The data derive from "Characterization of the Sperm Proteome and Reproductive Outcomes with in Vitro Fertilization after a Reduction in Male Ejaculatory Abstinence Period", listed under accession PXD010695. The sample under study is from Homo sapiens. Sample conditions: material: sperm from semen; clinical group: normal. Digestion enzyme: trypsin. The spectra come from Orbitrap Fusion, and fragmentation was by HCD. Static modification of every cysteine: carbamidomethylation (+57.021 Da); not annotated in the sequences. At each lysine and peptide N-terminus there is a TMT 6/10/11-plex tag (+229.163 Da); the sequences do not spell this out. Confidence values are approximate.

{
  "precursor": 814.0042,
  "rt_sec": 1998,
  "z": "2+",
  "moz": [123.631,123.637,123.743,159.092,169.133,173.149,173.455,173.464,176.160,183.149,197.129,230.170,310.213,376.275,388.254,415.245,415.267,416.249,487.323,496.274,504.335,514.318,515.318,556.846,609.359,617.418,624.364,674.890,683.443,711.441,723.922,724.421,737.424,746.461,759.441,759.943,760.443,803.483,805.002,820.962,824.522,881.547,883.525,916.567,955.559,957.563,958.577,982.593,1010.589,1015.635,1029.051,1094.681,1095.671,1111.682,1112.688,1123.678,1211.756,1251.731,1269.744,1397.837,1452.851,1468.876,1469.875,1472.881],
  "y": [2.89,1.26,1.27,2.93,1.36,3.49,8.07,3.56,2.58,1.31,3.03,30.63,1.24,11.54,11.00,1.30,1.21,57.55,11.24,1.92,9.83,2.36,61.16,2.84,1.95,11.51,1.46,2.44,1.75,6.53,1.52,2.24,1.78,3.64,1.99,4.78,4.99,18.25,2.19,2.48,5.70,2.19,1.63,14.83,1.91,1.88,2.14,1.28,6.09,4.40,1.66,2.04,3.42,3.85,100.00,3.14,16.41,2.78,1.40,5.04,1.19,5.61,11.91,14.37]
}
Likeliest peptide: WVPVLGELQK - confident, 99%
Modified residues: only the fixed ones
Theoretical neutral mass: 1625.9911 Da
Bonds covered: 9 of 9
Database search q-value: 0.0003
From protein: Golgi-associated RAB2 interactor protein 5B (GARIN5B, Q8N5Q1)
Location: 19-28
Residues whose order the peaks leave open: none
Assigned peaks: 159.092 = Imm-W; 169.133 = internal VP-CO; 197.129 = internal VP; 230.170 = cleaved tag; 310.213 = internal PVL; 376.275 = y1; 388.254 = a1; 416.249 = b1; 487.323 = a2; 496.274 = internal PVLGE; 504.335 = y2; 515.318 = b2; 556.846 = y8²⁺; 609.359 = internal PVLGEL; 617.418 = y3; 683.443 = a4; 711.441 = b4; 746.461 = y4; 803.483 = y5; 805.002 = parent-H2O²⁺; 824.522 = b5; 881.547 = b6; 916.567 = y6; 982.593 = a7; 1010.589 = b7; 1015.635 = y7; 1094.681 = y8-H2O; 1095.671 = y8-NH3; 1112.688 = y8; 1123.678 = b8; 1211.756 = y9; 1251.731 = b9